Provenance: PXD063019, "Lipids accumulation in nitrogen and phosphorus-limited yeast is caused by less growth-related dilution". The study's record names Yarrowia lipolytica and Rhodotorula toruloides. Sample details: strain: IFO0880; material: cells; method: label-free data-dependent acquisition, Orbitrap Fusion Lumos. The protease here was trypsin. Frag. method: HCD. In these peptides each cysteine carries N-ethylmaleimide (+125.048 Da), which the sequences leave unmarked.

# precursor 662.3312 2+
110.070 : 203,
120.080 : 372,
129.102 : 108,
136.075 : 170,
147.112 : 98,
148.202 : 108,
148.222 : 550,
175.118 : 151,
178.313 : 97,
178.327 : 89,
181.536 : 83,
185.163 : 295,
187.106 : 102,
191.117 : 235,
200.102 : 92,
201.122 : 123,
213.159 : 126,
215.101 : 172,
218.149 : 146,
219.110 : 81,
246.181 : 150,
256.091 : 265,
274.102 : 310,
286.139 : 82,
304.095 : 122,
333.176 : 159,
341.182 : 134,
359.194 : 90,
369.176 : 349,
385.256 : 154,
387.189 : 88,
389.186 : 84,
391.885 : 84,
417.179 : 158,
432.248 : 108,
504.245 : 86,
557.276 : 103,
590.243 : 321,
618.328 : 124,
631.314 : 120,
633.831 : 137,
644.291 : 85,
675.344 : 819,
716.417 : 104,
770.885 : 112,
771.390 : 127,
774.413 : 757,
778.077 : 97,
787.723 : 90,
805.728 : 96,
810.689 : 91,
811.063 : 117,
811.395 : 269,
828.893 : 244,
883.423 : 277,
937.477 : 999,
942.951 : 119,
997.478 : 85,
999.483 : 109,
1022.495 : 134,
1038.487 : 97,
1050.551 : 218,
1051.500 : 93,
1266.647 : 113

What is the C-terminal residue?
Lysine, symbol K.

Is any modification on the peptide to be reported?
Modifications to report: none.

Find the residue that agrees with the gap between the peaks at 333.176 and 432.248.
The match is valine (V): gap 99.072, residue mass 99.068.

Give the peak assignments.
147.112 -> y1 +K; 218.149 -> y2 +A; 333.176 -> y3 +D; 432.248 -> y4 +V; 618.328 -> y5 +W; 675.344 -> y6 +G; 774.413 -> y7 +V; 937.477 -> y8 +Y; 1050.551 -> y9 +L; 274.102 -> b3 +DGT; 387.189 -> b4 +L; 129.102 -> y1-18; 201.122 -> y2-17; 256.091 -> b3-18; 369.176 -> b4-18; 359.194 -> a4; 187.106 -> internal VD-28; 215.101 -> internal VD; 286.139 -> internal VDA; 136.075 -> Imm-Y

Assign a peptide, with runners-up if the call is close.
DGTLYVGWVDAK
Chance of being right: 0.99

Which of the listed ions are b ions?
b3 and b4.